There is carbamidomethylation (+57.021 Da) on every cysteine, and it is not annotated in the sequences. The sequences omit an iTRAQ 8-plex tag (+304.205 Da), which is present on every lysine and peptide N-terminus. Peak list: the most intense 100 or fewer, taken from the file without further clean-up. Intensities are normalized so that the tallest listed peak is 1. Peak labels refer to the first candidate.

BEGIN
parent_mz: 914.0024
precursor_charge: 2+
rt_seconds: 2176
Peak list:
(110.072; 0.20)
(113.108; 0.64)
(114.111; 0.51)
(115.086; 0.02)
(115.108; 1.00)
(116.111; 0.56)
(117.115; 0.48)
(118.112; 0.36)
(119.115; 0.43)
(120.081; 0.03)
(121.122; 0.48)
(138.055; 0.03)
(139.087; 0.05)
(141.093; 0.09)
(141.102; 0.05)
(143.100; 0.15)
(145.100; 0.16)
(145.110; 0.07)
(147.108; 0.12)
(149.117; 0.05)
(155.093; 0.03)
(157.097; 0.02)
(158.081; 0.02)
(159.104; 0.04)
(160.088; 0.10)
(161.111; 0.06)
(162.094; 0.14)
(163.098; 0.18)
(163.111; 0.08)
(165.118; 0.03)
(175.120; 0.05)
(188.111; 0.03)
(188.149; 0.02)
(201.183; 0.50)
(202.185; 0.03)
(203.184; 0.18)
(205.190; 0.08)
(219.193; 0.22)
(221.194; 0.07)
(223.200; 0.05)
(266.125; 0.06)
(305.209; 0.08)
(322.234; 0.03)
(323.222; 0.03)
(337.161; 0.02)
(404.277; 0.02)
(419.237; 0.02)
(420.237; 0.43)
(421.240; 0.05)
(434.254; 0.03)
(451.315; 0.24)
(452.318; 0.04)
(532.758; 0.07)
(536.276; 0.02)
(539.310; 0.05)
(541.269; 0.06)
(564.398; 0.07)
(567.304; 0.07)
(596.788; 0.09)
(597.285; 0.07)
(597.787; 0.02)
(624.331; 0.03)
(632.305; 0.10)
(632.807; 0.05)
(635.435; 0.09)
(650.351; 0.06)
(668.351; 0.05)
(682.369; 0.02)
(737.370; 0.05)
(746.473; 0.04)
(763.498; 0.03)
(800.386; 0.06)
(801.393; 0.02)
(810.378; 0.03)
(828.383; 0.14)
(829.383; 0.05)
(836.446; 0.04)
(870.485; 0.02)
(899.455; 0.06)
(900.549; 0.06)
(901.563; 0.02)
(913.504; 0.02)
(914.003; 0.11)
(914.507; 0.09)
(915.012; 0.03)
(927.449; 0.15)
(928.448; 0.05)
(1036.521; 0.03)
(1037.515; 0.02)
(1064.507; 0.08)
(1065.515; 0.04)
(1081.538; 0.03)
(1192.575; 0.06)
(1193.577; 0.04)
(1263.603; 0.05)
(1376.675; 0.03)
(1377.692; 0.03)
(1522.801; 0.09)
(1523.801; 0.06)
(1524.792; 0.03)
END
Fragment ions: 110.072 Imm-H | 113.108 reporter ion | 114.111 reporter ion | 115.108 reporter ion | 116.111 reporter ion | 117.115 reporter ion | 118.112 reporter ion | 119.115 reporter ion | 121.122 reporter ion | 305.209 tag ion | 337.161 int HQA | 420.237 b1 | 421.240 b1 13C | 451.315 y1 | 452.318 y1 13C | 532.758 b6^2+ | 539.310 a2 | 564.398 y2 | 567.304 b2 | 596.788 b7^2+ | 597.285 b7^2+ 13C | 597.787 b7^2+ 13C2 | 632.305 b8^2+ | 632.807 b8^2+ 13C | 635.435 y3 | 668.351 b3 | 746.473 y4-NH3 | 763.498 y4 | 800.386 a4 | 801.393 a4 13C | 810.378 b4-H2O | 828.383 b4 | 829.383 b4 13C | 899.455 a5 | 900.549 y5 | 914.003 precursor^2+ | 914.507 precursor^2+ 13C | 915.012 precursor^2+ 13C2 | 927.449 b5 | 928.448 b5 13C | 1064.507 b6 | 1065.515 b6 13C | 1192.575 b7 | 1193.577 b7 13C | 1263.603 b8 | 1376.675 b9
Top hit: DFTCVHQALK
How sure: 99%
Modified residues: only the fixed ones; Chemical formula: C67[13C]14H131N21[15N]2O22S; Calculated monoisotopic mass: 1825.9970 Da; Matched intensity: 68%; Backbone bonds with an ion: 9 of 9; Protein: Plasma protease C1 inhibitor (SERPING1, P05155); Neutral mass: 1825.990 Da

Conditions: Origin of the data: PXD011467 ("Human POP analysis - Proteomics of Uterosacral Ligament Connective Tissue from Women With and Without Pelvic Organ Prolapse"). The sample under study is from Homo sapiens. Sample details: material: uterosacral ligament connective tissue. Digestion: trypsin. The spectra were recorded on Q Exactive.